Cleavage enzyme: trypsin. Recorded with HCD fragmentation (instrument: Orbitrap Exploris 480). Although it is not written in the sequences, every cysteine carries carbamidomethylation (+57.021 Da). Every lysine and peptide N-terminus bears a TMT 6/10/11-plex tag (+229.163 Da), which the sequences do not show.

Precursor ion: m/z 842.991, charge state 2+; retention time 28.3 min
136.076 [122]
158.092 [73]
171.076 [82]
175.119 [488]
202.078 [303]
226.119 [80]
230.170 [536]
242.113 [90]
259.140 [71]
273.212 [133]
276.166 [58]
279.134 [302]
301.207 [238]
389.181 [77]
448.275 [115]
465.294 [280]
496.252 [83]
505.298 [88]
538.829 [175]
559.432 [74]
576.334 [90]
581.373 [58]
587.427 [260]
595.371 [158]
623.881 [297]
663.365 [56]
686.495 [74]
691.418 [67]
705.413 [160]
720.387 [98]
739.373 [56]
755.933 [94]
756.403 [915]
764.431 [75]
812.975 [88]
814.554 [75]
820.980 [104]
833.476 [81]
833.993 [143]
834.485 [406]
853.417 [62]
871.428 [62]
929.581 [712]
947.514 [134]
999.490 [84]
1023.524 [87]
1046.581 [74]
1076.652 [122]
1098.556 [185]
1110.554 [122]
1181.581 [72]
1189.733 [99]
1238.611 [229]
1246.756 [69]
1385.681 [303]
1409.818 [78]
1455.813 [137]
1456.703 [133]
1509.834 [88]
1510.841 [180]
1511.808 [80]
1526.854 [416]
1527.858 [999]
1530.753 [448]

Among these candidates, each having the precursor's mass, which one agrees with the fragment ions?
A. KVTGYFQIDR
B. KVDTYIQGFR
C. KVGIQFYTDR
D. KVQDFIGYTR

D, that is, KVQDFIGYTR. How many b and y ions does each candidate match? 7 for A, 7 for B, 7 for C and 20 for D.

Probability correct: 99%
Ions assigned:
175.119: y1
276.166: y2
496.252: y4
756.403: y6
871.428: y7
999.490: y8
1098.556: y9
587.427: b1
686.495: b2
814.554: b3
929.581: b4
1076.652: b5
538.829: b5++
1189.733: b6
595.371: b6++
1246.756: b7
623.881: b7++
1409.818: b8
705.413: b8++
755.933: b9++
158.092: y1-NH3
259.140: y2-NH3
739.373: y6-NH3
853.417: y7-H2O
559.432: a1
833.993: prec-H2O++
834.485: prec-NH3++
136.076: Imm-Y
230.170: cleaved tag